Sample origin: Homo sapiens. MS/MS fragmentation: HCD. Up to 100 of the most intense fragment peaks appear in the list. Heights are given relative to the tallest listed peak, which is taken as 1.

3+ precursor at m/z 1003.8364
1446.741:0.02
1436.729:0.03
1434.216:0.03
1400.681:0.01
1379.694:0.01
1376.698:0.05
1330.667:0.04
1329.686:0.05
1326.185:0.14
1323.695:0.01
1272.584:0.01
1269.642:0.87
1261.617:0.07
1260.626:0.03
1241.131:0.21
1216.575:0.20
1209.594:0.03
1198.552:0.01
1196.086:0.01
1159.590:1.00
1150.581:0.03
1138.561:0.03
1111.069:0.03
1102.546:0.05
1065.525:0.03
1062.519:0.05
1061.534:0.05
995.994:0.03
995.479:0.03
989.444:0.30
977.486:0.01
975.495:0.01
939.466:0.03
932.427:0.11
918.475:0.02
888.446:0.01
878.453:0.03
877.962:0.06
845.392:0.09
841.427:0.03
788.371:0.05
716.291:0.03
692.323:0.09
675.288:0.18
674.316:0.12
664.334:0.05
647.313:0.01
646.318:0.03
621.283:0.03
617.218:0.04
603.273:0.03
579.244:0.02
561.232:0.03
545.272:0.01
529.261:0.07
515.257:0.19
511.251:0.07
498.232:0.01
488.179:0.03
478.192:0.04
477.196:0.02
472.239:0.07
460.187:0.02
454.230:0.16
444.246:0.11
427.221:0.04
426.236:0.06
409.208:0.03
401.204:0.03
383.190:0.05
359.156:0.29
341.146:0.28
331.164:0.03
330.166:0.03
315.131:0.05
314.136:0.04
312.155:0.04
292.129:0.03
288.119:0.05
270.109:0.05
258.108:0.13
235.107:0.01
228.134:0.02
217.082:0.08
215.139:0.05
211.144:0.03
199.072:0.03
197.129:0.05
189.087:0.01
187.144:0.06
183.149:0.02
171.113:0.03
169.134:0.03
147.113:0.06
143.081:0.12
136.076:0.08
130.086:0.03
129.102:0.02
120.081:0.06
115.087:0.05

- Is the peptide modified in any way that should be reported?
  Yes, this peptide carries carbamidomethylation on C25.

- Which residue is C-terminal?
  E = glutamate.

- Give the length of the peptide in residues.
  The peptide has 29 residues.

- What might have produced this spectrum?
  AADTIGYPVMIRSAYALGGLGSGIC[Carbamidomethyl]PNRE (secure, 99%)

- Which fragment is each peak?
  115.087 is a2 | 136.076 is Y immonium | 143.081 is b2 | 169.134 is internal-PV-CO | 171.113 is internal-IG | 187.144 is internal-TI-CO | 189.087 is internal-DT-CO | 197.129 is internal-PV | 199.072 is internal-DT-H2O | 215.139 is internal-TI | 217.082 is internal-DT | 228.134 is internal-LGG | 235.107 is internal-AY | 258.108 is b3 | 270.109 is internal-ADT-H2O | 288.119 is internal-ADT | 312.155 is internal-DTI-H2O | 330.166 is internal-DTI | 331.164 is a4 | 341.146 is b4-H2O | 359.156 is b4 | 401.204 is internal-ADTI | 444.246 is a5 | 454.230 is b5-H2O | 472.239 is b5 | 498.232 is y4-NH3 | 511.251 is b6-H2O | 515.257 is y4 | 529.261 is b6 | 664.334 is a7 | 674.316 is b7-H2O | 675.288 is y5 | 692.323 is b7 | 788.371 is y6 | 845.392 is y7 | 888.446 is b9 | 932.427 is y8 | 939.466 is y18++ | 989.444 is y9 | 1061.534 is y20++ | 1111.069 is y21++ | 1150.581 is y22-H2O++ | 1159.590 is y22++ | 1198.552 is y12-H2O | 1216.575 is y12 | 1241.131 is y23++ | 1260.626 is y24-H2O++ | 1269.642 is y24++ | 1326.185 is y25++ | 1376.698 is y26++ | 1400.681 is y14 | 1434.216 is y27++ | 1446.741 is b14

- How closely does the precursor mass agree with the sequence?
  Theoretical m/z 1003.8355; mass error +0.8 ppm.